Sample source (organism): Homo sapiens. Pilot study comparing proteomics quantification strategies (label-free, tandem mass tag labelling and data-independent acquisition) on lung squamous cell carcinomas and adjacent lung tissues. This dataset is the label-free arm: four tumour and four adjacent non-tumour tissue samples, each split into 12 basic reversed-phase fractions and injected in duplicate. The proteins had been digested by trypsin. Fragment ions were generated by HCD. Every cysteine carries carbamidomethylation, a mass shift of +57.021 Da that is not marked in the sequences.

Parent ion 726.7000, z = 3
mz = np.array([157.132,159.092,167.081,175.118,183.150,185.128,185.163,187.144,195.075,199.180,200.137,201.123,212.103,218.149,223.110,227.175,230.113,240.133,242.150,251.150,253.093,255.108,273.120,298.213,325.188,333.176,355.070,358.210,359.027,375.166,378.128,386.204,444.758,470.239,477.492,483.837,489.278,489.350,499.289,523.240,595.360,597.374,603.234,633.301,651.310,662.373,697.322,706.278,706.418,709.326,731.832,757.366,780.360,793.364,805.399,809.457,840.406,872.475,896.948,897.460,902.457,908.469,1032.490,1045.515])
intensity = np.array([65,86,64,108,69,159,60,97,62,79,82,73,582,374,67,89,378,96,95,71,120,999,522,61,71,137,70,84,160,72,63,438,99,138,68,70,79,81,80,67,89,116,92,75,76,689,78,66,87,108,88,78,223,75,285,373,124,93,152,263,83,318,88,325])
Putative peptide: (+43.01)-TQILAASYELHKFYHDAK
Confidence: 0.90
Calculated monoisotopic mass: 2177.0906 Da | Cleavages seen: 10 of 17 | Source protein: Spectrin beta chain, non-erythrocytic 1 (SPTBN1, Q01082) | Location: 1798-1815 | Protein's organism: Homo sapiens | Measured neutral mass: 2177.078 Da | Order not shown by the fragments: T1-Q2, A5-L10, A17-K18
Ions assigned: 218.149 is y2 | 333.176 is y3 | 470.239 is y4 | 633.301 is y5 | 780.360 is y6 | 908.469 is y7 | 1045.515 is y8 | 840.406 is y14(2+) | 896.948 is y15(2+) | 273.120 is b2 | 386.204 is b3 | 499.289 is b4 | 201.123 is y2-NH3 | 255.108 is b2-H2O | 358.210 is a3 | 212.103 is int(AAS-H2O) | 230.113 is int(AAS) | 298.213 is int(ILA)